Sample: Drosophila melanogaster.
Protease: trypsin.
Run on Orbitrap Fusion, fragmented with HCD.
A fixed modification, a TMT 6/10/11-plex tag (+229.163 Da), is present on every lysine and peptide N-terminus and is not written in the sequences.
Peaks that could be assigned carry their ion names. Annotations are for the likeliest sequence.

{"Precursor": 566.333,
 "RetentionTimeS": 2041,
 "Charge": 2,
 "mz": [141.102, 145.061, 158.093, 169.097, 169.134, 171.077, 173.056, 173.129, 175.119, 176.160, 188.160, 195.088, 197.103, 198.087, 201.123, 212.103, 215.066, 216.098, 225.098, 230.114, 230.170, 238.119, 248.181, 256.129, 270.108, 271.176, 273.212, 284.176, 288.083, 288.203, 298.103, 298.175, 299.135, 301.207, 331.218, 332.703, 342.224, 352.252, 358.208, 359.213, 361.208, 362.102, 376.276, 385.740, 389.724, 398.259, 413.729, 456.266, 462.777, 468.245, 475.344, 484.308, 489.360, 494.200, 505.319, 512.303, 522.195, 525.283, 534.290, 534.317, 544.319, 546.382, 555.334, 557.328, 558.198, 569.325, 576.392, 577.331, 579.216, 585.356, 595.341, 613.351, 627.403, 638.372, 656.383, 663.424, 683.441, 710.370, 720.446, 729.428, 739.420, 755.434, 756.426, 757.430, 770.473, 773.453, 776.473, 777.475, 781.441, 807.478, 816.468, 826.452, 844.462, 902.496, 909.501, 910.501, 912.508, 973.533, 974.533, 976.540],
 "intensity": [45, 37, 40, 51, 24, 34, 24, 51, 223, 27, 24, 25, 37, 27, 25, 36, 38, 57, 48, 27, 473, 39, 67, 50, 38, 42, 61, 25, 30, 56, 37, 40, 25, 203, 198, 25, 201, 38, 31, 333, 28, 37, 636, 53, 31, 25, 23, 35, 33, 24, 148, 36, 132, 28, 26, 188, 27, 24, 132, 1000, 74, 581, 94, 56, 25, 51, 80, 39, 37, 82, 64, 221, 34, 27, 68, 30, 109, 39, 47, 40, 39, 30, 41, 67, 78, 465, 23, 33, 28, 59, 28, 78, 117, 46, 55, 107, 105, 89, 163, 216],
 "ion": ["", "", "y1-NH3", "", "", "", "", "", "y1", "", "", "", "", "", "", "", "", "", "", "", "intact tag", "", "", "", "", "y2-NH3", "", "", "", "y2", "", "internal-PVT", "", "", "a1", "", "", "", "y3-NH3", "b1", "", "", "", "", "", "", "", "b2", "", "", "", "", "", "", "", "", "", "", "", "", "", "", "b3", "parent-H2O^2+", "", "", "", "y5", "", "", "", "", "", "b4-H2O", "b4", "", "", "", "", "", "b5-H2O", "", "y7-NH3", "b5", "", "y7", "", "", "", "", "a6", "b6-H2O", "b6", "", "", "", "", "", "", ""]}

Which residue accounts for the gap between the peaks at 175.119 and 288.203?
Difference 113.084, in line with leucine or isoleucine (L/I) (residue mass 113.084).

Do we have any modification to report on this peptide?
Nope.

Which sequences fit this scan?
* EPVTTSIR (confident)

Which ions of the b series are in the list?
b1, b2, b3, b4, b5 and b6.

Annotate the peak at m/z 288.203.
You are looking at y2 at m/z 288.203, which corresponds to the last 2 residues (IR), charge 1+.